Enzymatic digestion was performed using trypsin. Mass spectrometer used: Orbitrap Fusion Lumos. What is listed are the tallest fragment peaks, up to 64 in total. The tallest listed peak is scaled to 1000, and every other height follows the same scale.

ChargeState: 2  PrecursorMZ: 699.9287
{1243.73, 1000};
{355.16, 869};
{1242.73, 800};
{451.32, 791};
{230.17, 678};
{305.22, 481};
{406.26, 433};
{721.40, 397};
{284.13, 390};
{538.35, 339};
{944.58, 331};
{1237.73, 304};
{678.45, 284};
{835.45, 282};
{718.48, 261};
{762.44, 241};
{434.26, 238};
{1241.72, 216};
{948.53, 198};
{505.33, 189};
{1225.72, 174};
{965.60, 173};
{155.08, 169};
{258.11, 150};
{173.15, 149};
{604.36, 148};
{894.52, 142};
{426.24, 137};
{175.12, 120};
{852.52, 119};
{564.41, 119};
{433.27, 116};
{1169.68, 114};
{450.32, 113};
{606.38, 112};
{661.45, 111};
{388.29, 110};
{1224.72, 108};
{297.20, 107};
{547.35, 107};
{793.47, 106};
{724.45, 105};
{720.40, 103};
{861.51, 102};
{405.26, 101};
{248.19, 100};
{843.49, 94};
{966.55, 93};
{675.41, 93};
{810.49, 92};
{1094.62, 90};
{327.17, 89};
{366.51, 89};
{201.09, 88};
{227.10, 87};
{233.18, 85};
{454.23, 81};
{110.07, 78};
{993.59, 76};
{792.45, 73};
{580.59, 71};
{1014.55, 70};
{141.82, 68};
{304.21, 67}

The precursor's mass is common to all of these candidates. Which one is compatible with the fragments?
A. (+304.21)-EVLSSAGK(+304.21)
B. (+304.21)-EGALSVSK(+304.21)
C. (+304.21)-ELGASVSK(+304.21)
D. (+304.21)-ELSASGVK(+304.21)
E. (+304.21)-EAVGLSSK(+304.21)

C, sequence (+304.21)-ELGASVSK(+304.21). The matched b and y ions number 4 for A, 9 for B, 12 for C, 7 for D and 7 for E.

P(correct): 98%
Interpreted peaks:
| m/z | ion |
|---|---|
| 451.32 | y(1) |
| 305.22 | intact tag |
| 406.26 | a(1) |
| 538.35 | y(2) |
| 762.44 | b(5) |
| 434.26 | b(1) |
| 948.53 | b(7) |
| 965.60 | y(7) |
| 604.36 | b(3) |
| 852.52 | y(6) |
| 547.35 | b(2) |
| 724.45 | y(4) |
| 861.51 | b(6) |
| 843.49 | b(6)-18 |
| 675.41 | b(4) |